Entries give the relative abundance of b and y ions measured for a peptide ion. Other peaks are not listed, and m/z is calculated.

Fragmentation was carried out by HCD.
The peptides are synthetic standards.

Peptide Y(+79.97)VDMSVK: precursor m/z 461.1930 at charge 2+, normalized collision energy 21
147.113 11 y1
246.181 4 y2
333.213 12 y3
343.105 21 b2
458.132 12 b3
464.254 12 y4
579.281 100 y5
589.173 1 b4
676.205 1 b5
678.349 8 y6
775.273 1 b6

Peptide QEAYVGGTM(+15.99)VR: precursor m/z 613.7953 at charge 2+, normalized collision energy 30
175.119 3 y1
258.108 21 b2
329.146 25 b3
368.195 3 y7^2
492.209 10 b4
522.270 2 y4
579.292 11 y5
591.277 3 b5
636.313 100 y6
735.382 46 y7
898.445 21 y8
969.482 29 y9
1098.525 5 y10

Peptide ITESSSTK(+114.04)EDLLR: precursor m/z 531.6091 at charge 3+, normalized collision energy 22
175.119 4 y1
215.139 29 b2
288.203 3 y2
401.287 5 y3
431.214 2 b4
444.251 5 y6^2
474.735 2 b8^2
494.775 4 y7^2
516.314 9 y4
538.291 5 y8^2
581.807 9 y9^2
596.770 2 b10^2
625.323 22 y10^2
645.357 15 y5
689.844 94 y11^2
740.368 100 y12^2
887.495 3 y6
988.542 2 y7
1075.574 1 y8
1162.606 1 y9

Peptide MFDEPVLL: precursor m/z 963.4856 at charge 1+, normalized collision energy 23
245.186 6 y2
279.116 2 b2
394.143 5 b3
441.307 100 y4
523.186 26 b4
570.350 6 y5
620.238 10 b5
719.307 50 b6
832.391 83 b7

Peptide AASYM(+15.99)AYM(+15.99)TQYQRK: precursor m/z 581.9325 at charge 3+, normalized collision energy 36
143.081 77 b2
147.113 34 y1
230.114 29 b3
303.214 23 y2
431.272 31 y3
485.742 22 y7^2
567.274 32 y8^2
594.336 68 y4
602.793 57 y9^2
676.310 44 y10^2
722.394 56 y5
757.842 6 y11^2
823.442 100 y6
970.477 46 y7
1133.541 27 y8
1204.578 38 y9

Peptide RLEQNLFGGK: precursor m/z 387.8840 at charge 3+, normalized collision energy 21
147.113 7 y1
204.134 10 y2
204.616 3 y4^2
261.156 62 y3
264.150 3 b4^2
270.192 17 b2
321.172 10 b5^2
377.714 7 b6^2
382.208 3 y7^2
399.235 25 b3
408.224 100 y4
521.308 16 y5
527.294 25 b4
635.351 10 y6
641.337 80 b5
754.421 10 b6

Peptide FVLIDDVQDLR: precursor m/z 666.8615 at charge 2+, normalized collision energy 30
175.119 6 y1
247.144 95 b2
288.203 27 y2
360.228 40 b3
403.230 4 y3
473.312 3 b4
487.251 2 y8^2
531.289 11 y4
543.793 4 y9^2
630.357 17 y5
745.384 23 y6
860.411 100 y7
973.495 69 y8
1086.579 80 y9
1185.647 3 y10

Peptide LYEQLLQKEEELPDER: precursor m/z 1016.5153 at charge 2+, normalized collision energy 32
175.119 16 y1
277.155 24 b2
304.162 100 y2
406.197 15 b3
419.188 2 y3
516.241 45 y4
534.256 25 b4
572.778 2 y9^2
629.325 27 y5
647.340 25 b5
693.349 4 y11^2
749.891 4 y12^2
758.368 15 y6
760.424 12 b6
813.920 7 y13^2
878.442 12 y14^2
887.411 17 y7
959.973 6 y15^2
1144.548 35 y9
1272.607 32 y10
1385.691 33 y11
1403.705 4 b11
1498.775 11 y12
1516.789 5 b12
1626.833 3 y13
1728.869 6 b14
1755.876 2 y14